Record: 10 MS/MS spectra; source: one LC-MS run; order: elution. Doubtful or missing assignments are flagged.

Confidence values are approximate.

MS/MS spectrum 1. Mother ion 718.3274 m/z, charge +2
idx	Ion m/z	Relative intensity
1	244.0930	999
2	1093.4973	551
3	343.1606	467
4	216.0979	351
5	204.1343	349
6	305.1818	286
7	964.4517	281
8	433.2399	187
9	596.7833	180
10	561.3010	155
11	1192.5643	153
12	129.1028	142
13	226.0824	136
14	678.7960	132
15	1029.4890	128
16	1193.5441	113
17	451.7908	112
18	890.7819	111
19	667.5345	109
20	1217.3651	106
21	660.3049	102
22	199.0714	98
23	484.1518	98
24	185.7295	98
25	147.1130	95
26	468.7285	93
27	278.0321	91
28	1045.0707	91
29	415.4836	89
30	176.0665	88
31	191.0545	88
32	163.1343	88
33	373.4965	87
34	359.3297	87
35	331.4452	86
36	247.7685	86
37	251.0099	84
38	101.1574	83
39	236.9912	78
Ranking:
1. NEVEM(ox)QQQQTGK | 99%
Matched intensity: 64%; Protein match: Anillin (scra, Q9V4P1)
Ions assigned:
244.0930,b2
1093.4973,y9
343.1606,b3
216.0979,a2
204.1343,y2
305.1818,y3
964.4517,y8
433.2399,y4
596.7833,y10 2+
561.3010,y5
1192.5643,y10
129.1028,y1-H2O
226.0824,b2-H2O
147.1130,y1

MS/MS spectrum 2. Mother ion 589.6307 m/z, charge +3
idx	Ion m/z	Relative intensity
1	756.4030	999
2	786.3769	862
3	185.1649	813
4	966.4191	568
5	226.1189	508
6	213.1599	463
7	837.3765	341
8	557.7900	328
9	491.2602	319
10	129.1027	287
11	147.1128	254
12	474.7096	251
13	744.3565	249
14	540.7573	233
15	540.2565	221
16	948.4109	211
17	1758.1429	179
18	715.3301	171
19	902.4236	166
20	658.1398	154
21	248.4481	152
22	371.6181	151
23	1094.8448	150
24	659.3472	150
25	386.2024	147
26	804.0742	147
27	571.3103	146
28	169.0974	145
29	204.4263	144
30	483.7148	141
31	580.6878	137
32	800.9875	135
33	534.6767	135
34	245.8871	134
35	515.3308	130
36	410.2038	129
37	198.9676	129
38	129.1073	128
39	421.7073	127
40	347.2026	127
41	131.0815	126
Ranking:
1. KGGQDSAAAPQPQQQQK | 90%
Matched intensity: 37%; Protein match: Protein argonaute-2 (AGO2, Q9VUQ5)
Ions assigned:
756.4030,y6
786.3769,b9
226.1189,b3-NH3
491.2602,y8 2+
129.1027,y1-H2O
147.1128,y1
715.3301,b8
659.3472,y5
386.2024,y3-NH3
169.0974,b2-NH3

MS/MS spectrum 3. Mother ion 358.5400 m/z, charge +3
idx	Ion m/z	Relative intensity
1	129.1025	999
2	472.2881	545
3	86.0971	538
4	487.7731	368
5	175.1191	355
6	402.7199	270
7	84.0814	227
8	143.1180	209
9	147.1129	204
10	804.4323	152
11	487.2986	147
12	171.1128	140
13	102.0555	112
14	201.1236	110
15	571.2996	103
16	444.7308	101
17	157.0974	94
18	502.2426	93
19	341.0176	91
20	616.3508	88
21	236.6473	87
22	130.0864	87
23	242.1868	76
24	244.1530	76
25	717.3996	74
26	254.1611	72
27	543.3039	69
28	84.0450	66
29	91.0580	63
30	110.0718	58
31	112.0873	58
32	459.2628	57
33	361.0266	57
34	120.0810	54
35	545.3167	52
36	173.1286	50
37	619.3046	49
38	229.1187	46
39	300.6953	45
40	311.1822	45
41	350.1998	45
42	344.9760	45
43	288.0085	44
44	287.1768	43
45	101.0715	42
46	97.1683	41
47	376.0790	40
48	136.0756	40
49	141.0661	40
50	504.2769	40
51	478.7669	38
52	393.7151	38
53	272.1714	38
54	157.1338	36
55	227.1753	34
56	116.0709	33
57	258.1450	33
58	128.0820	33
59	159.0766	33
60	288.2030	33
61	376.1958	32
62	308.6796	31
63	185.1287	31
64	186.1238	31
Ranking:
1. VGLSTANQKR | 99%
Matched intensity: 59%
Ions assigned:
129.1025,a2
86.0971,immonium L/I
487.7731,y9 2+
175.1191,y1
402.7199,y7 2+
84.0814,immonium K-NH3
143.1180,GL-CO internal
804.4323,y7
171.1128,GL internal
201.1236,LS internal
157.0974,b2
616.3508,y5
242.1868,a3
717.3996,y6
84.0450,immonium Q-NH3
112.0873,immonium R-NH3
459.2628,y8 2+
545.3167,y4
173.1286,LS-CO internal
350.1998,y6-H2O 2+
101.0715,immonium Q
478.7669,y9-H2O 2+
393.7151,y7-H2O 2+
258.1450,GLS internal
308.6796,y5 2+

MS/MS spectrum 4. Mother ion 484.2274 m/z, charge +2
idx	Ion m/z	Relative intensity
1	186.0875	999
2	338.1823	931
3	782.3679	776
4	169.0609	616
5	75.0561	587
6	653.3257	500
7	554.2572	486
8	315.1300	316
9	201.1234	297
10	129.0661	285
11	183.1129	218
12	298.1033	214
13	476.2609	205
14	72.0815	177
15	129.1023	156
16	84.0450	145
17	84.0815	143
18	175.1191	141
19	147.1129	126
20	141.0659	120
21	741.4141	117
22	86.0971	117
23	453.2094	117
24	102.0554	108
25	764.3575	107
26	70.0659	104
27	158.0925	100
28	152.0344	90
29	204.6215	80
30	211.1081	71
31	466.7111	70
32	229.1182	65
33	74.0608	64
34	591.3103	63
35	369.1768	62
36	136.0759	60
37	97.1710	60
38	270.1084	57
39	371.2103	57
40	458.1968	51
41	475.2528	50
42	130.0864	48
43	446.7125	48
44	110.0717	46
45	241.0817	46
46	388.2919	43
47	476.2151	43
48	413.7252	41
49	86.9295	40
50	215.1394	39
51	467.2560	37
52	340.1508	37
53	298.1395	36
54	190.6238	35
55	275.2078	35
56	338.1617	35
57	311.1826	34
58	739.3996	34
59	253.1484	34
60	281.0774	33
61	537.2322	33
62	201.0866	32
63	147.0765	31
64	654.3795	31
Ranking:
1. GQEVTDYR | 99%
Matched intensity: 66%; Protein match: Acetyl-CoA carboxylase, isoform A (Acc, A1Z784)
Ions assigned:
186.0875,b2
338.1823,y2
782.3679,y6
169.0609,b2-NH3
653.3257,y5
554.2572,y4
315.1300,b3
201.1234,VT internal
183.1129,VT-H2O internal
298.1033,b3-NH3
72.0815,immonium V
84.0450,immonium E-H2O
175.1191,y1
453.2094,y3
102.0554,immonium E
764.3575,y6-H2O
158.0925,a2
211.1081,EV-H2O internal
229.1182,EV internal
74.0608,immonium T
136.0759,immonium Y
446.7125,y7-H2O 2+
537.2322,y4-NH3

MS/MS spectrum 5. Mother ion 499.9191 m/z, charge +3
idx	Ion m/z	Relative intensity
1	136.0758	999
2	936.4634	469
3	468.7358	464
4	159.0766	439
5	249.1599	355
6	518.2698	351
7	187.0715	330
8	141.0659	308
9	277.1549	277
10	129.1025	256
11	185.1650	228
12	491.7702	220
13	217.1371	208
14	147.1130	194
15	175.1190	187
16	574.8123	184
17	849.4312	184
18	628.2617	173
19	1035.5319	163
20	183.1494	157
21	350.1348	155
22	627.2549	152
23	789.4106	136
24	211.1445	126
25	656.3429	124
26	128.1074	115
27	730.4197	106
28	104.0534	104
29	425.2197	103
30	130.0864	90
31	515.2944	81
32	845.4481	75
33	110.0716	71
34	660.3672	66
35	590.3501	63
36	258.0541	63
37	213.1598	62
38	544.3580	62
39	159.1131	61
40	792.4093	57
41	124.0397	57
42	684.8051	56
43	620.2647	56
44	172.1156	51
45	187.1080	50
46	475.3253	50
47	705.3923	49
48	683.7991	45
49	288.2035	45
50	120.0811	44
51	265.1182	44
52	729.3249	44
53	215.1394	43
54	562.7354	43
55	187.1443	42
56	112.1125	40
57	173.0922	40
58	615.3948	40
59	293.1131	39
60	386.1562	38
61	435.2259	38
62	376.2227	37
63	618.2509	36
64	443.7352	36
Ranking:
1. GEYLVSGSDDKTVK | 99%
Matched intensity: 64%; Protein match: Ribosome biogenesis protein BOP1 homolog (CG5033, Q7K0Y1)
Ions assigned:
136.0758,immonium Y
936.4634,y9
468.7358,y9 2+
159.0766,a2
249.1599,YL-CO internal
518.2698,y10 2+
187.0715,b2
277.1549,YL internal
129.1025,y1-H2O
185.1650,LV-CO internal
147.1130,y1
574.8123,y11 2+
849.4312,y8
1035.5319,y10
350.1348,b3
656.3429,y12 2+
425.2197,y8 2+
130.0864,y1-NH3
590.3501,y5
213.1598,LV internal
159.1131,VS-CO internal
792.4093,y7
187.1080,VS internal
475.3253,y4
265.1182,EY-CO internal
293.1131,EY internal
376.2227,YLV internal

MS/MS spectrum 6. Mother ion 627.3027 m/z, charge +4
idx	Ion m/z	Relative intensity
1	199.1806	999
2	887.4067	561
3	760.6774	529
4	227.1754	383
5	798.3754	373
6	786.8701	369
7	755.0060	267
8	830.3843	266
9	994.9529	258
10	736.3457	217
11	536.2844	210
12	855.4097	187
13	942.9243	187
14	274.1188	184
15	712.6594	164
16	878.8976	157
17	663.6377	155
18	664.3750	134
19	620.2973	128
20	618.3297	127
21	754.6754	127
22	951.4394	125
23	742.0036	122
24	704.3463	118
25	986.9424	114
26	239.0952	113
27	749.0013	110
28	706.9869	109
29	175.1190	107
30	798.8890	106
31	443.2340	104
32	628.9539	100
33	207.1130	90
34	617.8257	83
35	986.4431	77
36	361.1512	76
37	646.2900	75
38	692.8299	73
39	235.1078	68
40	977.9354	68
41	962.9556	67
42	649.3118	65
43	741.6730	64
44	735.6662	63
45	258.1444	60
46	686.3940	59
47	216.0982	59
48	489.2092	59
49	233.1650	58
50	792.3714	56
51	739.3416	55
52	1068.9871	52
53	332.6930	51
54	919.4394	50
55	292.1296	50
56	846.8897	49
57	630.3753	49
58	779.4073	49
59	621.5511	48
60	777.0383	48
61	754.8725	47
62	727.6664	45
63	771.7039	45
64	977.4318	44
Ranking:
1. ILGSFSQNSTSSNM(ox)KEDKPTYR | 99%
Matched intensity: 75%; Protein match: Uncharacterized protein DmX (Rbcn-3A, Q24593)
Ions assigned:
199.1806,a2
887.4067,y15 2+
760.6774,y20 3+
227.1754,b2
798.3754,y21 3+
786.8701,y13 2+
830.3843,y14 2+
994.9529,y17 2+
736.3457,y12 2+
536.2844,y4
855.4097,y15-CH4SO 2+
942.9243,y16-NH3 2+
274.1188,GSF-H2O internal
712.6594,y18 3+
878.8976,y15-NH3 2+
663.6377,y17 3+
664.3750,y5
951.4394,y16 2+
742.0036,y19 3+ isotope
704.3463,y12-CH4SO 2+
986.9424,y17-NH3 2+ isotope
175.1190,y1
207.1130,SF-CO internal
986.4431,y17-NH3 2+
692.8299,y11 2+
235.1078,SF internal
962.9556,y17-CH4SO 2+
649.3118,y10 2+
741.6730,y19 3+
258.1444,KE internal
216.0982,SQ internal
332.6930,y5 2+
919.4394,y16-CH4SO 2+
292.1296,GSF internal
779.4073,y6
754.8725,y13-CH4SO 2+

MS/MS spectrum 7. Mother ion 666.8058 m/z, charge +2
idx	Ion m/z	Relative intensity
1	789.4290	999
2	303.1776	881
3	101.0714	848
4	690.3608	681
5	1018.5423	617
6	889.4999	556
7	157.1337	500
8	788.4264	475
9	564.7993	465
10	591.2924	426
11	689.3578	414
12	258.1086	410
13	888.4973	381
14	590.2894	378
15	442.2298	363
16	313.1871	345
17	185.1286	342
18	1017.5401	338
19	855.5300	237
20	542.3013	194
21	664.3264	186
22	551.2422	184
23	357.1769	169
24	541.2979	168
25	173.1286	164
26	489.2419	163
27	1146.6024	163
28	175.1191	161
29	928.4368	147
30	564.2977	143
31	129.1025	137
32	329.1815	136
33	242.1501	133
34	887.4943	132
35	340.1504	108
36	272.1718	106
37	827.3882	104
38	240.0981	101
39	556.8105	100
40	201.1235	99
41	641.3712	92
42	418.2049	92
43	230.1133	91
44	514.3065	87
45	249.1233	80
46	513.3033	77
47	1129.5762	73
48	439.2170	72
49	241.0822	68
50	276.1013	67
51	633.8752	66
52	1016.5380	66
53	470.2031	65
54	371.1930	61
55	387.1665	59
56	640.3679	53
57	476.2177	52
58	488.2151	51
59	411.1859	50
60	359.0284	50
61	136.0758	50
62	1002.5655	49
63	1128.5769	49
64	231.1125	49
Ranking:
1. EFQTYISSSDR | 75%
2. EQFTYISSSDR | 15%
Ions assigned for the leading candidate:
101.0714,immonium Q
664.3264,y6
551.2422,y5
175.1191,y1
928.4368,y8
827.3882,y7
249.1233,a2
387.1665,b3-H2O
488.2151,b4-H2O
136.0758,immonium Y
Likely interfering peptide: SIQM(ox)PIADALKK, 2+, precursor 665.87. Ions: b2 201.1235, b3 329.1815, b4 476.2177, y8 855.5300, y9 1002.5655

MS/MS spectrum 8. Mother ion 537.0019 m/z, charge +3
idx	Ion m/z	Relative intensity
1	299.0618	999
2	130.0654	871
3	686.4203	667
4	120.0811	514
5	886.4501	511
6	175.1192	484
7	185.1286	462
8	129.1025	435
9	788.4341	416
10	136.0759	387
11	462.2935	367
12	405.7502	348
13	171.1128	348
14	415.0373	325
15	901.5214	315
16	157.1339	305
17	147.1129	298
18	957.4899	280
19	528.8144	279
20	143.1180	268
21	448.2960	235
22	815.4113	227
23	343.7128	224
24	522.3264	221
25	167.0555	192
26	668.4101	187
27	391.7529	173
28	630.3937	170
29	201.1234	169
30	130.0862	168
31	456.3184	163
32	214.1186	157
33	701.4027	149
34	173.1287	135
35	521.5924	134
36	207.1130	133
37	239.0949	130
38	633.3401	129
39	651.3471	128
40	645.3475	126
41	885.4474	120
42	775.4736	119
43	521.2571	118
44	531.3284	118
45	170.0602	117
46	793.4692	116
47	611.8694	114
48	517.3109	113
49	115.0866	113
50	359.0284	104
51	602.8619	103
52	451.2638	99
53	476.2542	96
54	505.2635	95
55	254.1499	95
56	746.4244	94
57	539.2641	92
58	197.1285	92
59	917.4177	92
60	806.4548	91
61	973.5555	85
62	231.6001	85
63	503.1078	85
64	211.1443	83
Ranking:
1. RRVPTSLIPTTLVR | 90%
Matched intensity: 19%; Protein match: RNA-binding protein 4F (Rnp4F, Q9W4D2)
Ions assigned:
686.4203,y6
175.1192,y1
462.2935,b8 2+
405.7502,b7 2+
343.7128,y6 2+
668.4101,b12 2+
531.3284,prec-NH3 3+
793.4692,b7-NH3
611.8694,b11 2+
602.8619,b11-H2O 2+

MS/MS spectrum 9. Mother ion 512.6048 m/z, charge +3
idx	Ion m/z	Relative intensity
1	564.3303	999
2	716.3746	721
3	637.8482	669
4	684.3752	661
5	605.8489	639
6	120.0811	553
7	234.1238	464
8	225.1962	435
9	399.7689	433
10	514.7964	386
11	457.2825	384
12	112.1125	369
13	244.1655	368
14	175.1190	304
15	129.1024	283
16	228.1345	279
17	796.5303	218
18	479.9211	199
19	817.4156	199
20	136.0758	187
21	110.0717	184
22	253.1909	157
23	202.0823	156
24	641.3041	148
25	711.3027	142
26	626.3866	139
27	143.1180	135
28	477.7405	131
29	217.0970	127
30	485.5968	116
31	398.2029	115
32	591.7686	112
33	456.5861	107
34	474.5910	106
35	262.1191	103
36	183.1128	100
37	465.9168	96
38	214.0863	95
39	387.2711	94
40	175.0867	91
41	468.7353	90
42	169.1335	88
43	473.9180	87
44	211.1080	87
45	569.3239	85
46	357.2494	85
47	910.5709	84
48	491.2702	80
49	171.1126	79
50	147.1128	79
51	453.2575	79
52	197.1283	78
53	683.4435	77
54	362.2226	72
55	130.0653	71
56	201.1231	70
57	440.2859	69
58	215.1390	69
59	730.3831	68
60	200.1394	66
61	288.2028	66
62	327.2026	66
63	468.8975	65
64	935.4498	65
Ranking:
1. NFM(ox)VDDILQIRR | 99%
Matched intensity: 39%
Ions assigned:
564.3303,y9 2+
637.8482,y10 2+
605.8489,y10-CH4SO 2+
120.0811,immonium F
234.1238,a2
399.7689,y6 2+
514.7964,y8 2+
457.2825,y7 2+
175.1190,y1
474.5910,y11 3+
262.1191,b2
491.2702,prec-CH4SO 3+
Likely interfering peptide: LNLNVIIPK, 2+, precursor 512.33. Ions: y1 147.1128, b2 228.1345, y2 244.1655, y3 357.2494, y6 683.4435, y7 796.5303, y8 910.5709

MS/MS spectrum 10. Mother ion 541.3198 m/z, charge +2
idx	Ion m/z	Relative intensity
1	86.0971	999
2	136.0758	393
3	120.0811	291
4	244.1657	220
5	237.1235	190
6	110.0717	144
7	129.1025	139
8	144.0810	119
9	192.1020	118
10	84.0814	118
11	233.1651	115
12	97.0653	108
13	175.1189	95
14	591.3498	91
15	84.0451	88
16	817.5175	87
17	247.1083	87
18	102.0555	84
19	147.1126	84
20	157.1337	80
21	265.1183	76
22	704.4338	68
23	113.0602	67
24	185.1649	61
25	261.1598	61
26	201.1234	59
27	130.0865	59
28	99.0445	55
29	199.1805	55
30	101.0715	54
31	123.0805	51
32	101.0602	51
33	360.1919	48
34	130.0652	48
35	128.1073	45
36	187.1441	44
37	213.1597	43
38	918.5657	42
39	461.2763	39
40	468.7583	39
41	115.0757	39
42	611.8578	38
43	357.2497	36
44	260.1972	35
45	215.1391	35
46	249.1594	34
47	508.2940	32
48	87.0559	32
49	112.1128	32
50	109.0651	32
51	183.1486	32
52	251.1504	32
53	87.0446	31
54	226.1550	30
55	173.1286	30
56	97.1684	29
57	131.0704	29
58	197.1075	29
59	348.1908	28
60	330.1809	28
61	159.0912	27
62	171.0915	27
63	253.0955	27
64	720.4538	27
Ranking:
1. YTLLSFIPK | 99%
Matched intensity: 64%
Ions assigned:
86.0971,immonium L/I
136.0758,immonium Y
120.0811,immonium F
244.1657,y2
237.1235,a2
129.1025,y1-H2O
84.0814,immonium K-NH3
233.1651,FI-CO internal
591.3498,y5
817.5175,y7
247.1083,b2-H2O
147.1126,y1
265.1183,b2
704.4338,y6
261.1598,FI internal
201.1234,LS internal
130.0865,y1-NH3
360.1919,b3-H2O
187.1441,TL-CO internal
918.5657,y8
461.2763,LLSF internal
357.2497,y3
215.1391,TL internal
226.1550,y2-H2O
173.1286,LS-CO internal
348.1908,LSF internal
330.1809,LSF-H2O internal

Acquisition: In terms of species, the sample is from Drosophila melanogaster. Recorded for this sample: strain: S2R+; material: cells; genotype: control knockdown (lacZ dsRNA). Digestion: trypsin. Data were collected with HCD fragmentation on Q Exactive Plus.